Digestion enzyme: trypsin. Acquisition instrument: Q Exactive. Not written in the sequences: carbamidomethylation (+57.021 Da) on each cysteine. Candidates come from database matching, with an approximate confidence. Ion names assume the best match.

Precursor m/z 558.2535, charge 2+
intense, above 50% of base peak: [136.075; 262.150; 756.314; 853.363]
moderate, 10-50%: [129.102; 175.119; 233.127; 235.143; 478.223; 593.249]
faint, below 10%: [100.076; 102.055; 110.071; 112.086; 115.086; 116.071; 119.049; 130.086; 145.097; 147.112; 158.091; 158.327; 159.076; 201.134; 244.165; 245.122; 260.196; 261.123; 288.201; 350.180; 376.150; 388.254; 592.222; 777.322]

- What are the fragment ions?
  112.086 = Imm-R-NH3, 136.075 = Imm-Y, 158.091 = y1-NH3+, 175.119 = y1+, 233.127 = int. YP-CO, 235.143 = a2+, 245.122 = y2-NH3+, 261.123 = int. YP, 262.150 = y2+, 376.150 = int. PYD, 478.223 = y4+, 592.222 = int. PYDTD, 593.249 = y5+, 756.314 = y6+, 853.363 = y7+

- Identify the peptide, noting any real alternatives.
  VYPYDTDSR
Conf.: 0.99

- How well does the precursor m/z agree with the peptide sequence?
  Calc. m/z 558.2538, error -0.6 ppm.